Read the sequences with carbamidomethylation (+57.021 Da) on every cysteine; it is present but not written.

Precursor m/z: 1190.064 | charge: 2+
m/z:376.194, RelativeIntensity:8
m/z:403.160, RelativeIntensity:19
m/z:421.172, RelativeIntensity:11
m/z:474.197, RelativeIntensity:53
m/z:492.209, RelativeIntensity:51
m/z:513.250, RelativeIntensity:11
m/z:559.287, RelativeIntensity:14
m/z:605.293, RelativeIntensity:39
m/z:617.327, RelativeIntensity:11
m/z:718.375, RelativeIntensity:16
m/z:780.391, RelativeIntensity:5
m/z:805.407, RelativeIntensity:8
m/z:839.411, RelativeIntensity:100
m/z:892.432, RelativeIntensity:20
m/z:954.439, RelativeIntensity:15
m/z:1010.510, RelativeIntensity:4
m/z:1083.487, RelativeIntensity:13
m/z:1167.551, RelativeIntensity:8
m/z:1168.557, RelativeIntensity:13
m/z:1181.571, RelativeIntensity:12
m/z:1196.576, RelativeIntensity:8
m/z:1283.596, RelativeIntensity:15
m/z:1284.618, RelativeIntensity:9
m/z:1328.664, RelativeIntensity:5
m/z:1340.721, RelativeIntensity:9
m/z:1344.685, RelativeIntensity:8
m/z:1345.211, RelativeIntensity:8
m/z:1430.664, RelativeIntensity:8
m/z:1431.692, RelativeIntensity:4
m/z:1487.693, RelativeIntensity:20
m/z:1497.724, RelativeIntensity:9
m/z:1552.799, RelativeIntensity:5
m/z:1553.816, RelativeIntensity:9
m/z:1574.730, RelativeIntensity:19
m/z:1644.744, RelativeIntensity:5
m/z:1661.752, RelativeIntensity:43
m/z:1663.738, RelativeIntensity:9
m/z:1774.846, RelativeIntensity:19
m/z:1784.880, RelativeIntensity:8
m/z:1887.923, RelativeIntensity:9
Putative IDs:
#1 [Carbamyl]-FETALLSSGFSLEDPQTHSNR | 99%
Mods: carbamylation on the N-terminus; Theoretical neutral mass: 2378.1139 Da; Explained intensity: 77%; Backbone bonds with an ion: 14 of 20; Species: Homo sapiens; Residues the ladder does not order: F1-T3, P15-T17, S19-R21
Peak labels:
* 376.19 = y3
* 513.25 = y4
* 839.41 = y7
* 954.44 = y8
* 1083.49 = y9
* 1196.58 = y10
* 1283.60 = y11
* 1430.66 = y12
* 1487.69 = y13
* 1574.73 = y14
* 1661.75 = y15
* 1774.85 = y16
* 1887.92 = y17
* 421.17 = b3
* 492.21 = b4
* 605.29 = b5
* 718.38 = b6
* 805.41 = b7
* 892.43 = b8
* 403.16 = b3-H2O
* 474.20 = b4-H2O

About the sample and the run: The sample was sourced from Homo sapiens. The sample: strain: NB4; material: cells; medium: RPMI-1640; method: label-free nanoLC-MS/MS, Q Exactive, Top10 HCD. Fragmentation technique: HCD.